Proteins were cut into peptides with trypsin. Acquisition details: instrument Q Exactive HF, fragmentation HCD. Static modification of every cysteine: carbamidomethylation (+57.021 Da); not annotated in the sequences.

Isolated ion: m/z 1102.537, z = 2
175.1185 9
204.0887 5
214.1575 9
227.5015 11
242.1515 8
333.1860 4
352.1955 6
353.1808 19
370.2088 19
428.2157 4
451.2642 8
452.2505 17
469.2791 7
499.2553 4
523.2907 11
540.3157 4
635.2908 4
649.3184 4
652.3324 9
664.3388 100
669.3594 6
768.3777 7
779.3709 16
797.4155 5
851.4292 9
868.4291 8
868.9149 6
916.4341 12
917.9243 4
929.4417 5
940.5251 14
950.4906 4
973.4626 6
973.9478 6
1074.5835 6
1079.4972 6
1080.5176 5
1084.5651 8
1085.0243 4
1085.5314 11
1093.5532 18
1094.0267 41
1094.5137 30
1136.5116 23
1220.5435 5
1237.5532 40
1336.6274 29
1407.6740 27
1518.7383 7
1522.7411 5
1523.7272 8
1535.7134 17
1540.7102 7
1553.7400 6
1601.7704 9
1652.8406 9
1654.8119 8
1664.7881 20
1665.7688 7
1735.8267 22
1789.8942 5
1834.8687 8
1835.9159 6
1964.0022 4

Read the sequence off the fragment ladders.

In neutral form, the 2+ precursor at m/z 1102.537 has a mass of 2203.059 Da.

y ions: C-terminus first, starting mass water plus a proton (19.018):
y1 175.1185: +156.1007 = R
y3 333.1860: +158.0675 = a mass that would fit A + S, or G + T
y(n) 664.3388: +331.1528 = a stretch of undetermined residues
y(n) 779.3709: +115.0321 = D
y(n) 916.4341: +137.0632 = H
y(n) 1079.4972: +163.0631 = Y
y(n) 1136.5116: +57.0144 = G
y(n) 1237.5532: +101.0416 = T
y(n) 1336.6274: +99.0742 = V
y(n) 1407.6740: +71.0466 = A
y(n) 1535.7134: +128.0394 = Q
y(n) 1834.8687: +299.1553 = a mass that would fit L/I + W
Last y ion to whole peptide (MH+): 369.20 = a stretch of undetermined residues

The b-ion series, read from the N-terminus, with a start of 1.007 (one proton):
b2 242.1515: +241.1442 = a mass that would fit L/I + Q
b3 370.2088: +128.0573 = Q
b4 469.2791: +99.0703 = V
b5 540.3157: +71.0366 = A
b6 669.3594: +129.0437 = E
b7 797.4155: +128.0561 = Q

Sequence with mass gaps: [gap 241.1442]QVAEQAVTGYHD[gap 331.1528][gap 158.0675]R.

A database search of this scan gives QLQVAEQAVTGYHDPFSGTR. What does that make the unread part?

QL weighs 241.143, for the gap of 241.1442.
PFS weighs 331.153, for the gap of 331.1528.
GT weighs 158.069, for the gap of 158.0675.
The peptide's calculated mass is 2203.066 Da.

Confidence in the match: confident
Ion assignments:
175.1185 → y1
333.1860 → y3
664.3388 → y6
779.3709 → y7
916.4341 → y8
1079.4972 → y9
1136.5116 → y10
1237.5532 → y11
1336.6274 → y12
1407.6740 → y13
1535.7134 → y14
768.3777 → y14++
1664.7881 → y15
1735.8267 → y16
1834.8687 → y17
917.9243 → y17++
242.1515 → b2
370.2088 → b3
469.2791 → b4
540.3157 → b5
669.3594 → b6
797.4155 → b7
1540.7102 → b14
1220.5435 → y11-NH3
973.4626 → y18-NH3++
352.1955 → b3-H2O
353.1808 → b3-NH3
451.2642 → b4-H2O
452.2505 → b4-NH3
523.2907 → b5-NH3
652.3324 → b6-NH3
851.4292 → b8-NH3
950.4906 → b9-NH3
1522.7411 → b14-H2O
1523.7272 → b14-NH3
214.1575 → a2
1093.5532 → parent-H2O++
1094.0267 → parent-NH3++
428.2157 → internal-QVAE